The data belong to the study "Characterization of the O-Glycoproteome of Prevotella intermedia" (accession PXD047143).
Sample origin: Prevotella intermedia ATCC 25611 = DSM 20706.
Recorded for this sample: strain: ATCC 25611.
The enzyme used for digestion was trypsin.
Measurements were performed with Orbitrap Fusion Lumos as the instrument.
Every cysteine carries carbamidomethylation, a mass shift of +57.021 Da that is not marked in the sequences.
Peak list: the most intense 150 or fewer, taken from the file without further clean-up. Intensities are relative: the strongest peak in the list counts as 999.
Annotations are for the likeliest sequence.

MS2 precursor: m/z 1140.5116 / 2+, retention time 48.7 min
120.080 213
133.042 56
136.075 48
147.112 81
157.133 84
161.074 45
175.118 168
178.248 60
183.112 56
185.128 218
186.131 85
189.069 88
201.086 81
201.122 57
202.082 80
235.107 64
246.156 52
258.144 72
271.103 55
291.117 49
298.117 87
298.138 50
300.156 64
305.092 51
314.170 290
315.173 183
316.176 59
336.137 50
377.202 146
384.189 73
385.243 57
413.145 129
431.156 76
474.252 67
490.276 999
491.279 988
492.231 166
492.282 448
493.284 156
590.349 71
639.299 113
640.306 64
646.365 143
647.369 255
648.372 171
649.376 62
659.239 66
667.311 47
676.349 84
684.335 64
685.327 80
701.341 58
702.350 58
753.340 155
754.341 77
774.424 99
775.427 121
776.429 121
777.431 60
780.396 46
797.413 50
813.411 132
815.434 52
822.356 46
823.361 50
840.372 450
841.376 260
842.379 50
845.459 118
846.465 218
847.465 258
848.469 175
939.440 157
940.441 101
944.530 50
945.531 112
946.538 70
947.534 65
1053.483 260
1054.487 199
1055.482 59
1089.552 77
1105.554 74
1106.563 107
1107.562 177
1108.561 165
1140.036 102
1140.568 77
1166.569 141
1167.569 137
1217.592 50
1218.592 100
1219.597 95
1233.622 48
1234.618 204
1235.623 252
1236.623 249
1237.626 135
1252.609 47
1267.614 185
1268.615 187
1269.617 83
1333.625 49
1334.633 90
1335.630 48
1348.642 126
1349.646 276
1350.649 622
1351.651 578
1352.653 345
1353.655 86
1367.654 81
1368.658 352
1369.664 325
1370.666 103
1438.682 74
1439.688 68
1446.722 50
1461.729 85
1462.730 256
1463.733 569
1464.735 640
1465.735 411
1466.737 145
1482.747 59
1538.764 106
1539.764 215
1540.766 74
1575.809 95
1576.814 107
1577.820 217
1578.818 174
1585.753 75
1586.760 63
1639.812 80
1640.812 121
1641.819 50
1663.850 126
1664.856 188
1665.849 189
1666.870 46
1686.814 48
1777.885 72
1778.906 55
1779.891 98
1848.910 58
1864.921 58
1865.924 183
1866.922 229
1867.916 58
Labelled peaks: 120.080 = imm F, 136.075 = imm Y, 147.112 = y1+, 258.144 = y2-H2O+, 298.117 = b2-H2O+, 413.145 = b3-H2O+, 431.156 = b3+, 676.349 = y6+, 684.335 = y11++, 813.411 = y7+, 1089.552 = y9+, 1234.618 = y10-H2O+, 1235.623 = y10-H2O+ M+1, 1236.623 = y10-H2O+ M+2, 1237.626 = y10-H2O+ M+3, 1252.609 = y10+, 1349.646 = y11-H2O+, 1367.654 = y11+, 1438.682 = y12+, 1439.688 = y12+ M+1, 1585.753 = y13+, 1586.760 = y13+ M+1, 1686.814 = y14+
Top hit: EWDYTFADYYIHTGELEK
Posterior probability: 90%
Could also be: none in contention
Calculated monoisotopic mass: 2279.0059 Da | Share of listed intensity explained: 12% | Bond coverage: 10 of 17 | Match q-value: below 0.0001 | Neutral mass: 2279.009 Da | Order not fixed by the main ion series: E1-D3, Y10-I11, T13-E17
Another precursor seems to contribute: GMFSGCTGLTTLNVSNFDTEK/2 at m/z 1140.02, with 189.069 = b2+, 336.137 = b3+, 377.202 = y3+, 492.231 = y4+, 639.299 = y5+, 753.340 = y6+, 840.372 = y7+, 939.440 = y8+, 1053.483 = y9+, 1166.569 = y10+, 1267.614 = y11+, 1368.658 = y12+, 1538.764 = y14+, 1639.812 = y15+